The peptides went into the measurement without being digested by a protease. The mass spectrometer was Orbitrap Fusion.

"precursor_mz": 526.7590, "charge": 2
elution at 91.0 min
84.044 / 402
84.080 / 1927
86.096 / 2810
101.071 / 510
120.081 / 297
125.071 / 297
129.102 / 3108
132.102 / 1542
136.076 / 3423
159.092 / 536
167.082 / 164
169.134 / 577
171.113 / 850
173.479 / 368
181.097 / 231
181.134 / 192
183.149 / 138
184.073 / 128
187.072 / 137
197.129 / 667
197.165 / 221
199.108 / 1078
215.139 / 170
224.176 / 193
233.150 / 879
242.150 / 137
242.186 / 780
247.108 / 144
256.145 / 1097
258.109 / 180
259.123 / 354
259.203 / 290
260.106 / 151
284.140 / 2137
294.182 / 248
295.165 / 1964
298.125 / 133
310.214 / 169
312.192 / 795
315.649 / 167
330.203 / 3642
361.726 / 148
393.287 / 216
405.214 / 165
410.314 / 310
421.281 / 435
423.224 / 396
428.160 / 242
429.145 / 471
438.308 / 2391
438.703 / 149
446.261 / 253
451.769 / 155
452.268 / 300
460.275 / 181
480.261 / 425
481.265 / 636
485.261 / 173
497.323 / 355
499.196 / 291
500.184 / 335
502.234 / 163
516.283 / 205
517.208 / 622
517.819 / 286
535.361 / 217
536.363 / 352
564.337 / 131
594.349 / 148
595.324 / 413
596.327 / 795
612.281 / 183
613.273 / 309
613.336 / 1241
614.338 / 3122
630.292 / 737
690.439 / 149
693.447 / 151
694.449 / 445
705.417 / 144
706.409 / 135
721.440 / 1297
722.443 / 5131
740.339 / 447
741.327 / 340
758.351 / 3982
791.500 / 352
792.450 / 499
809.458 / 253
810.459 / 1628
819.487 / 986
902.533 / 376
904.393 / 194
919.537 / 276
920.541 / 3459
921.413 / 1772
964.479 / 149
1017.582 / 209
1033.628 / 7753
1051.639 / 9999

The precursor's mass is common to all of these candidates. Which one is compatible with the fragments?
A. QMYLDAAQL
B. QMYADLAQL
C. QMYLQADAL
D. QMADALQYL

Answer: D
Count of matched b and y ions: 3 for A, 3 for B, 3 for C and 8 for D.

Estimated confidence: firm
Peak labels: [(758.351, "b7"), (136.076, "imm. Y"), (86.096, "imm. L/I"), (295.165, "y2"), (921.413, "b8"), (132.102, "y1"), (630.292, "b6"), (517.208, "b5"), (101.071, "a1"), (429.145, "b4-NH3"), (740.339, "b7-H2O"), (84.044, "imm. Q-NH3"), (423.224, "y3"), (741.327, "b7-NH3"), (500.184, "b5-NH3"), (499.196, "b5-H2O"), (428.160, "b4-H2O"), (904.393, "b8-NH3"), (612.281, "b6-H2O"), (258.109, "int ADA"), (405.214, "y3-H2O"), (260.106, "b2")]
Looks chimeric with: KLPVPWPTL/2 at m/z 525.82, with y2 233.150, b2 242.186, y3 330.203, b4 438.308, y4 516.283, b5 535.361, y5 613.336, b6 721.440, y7 809.458, b8 919.537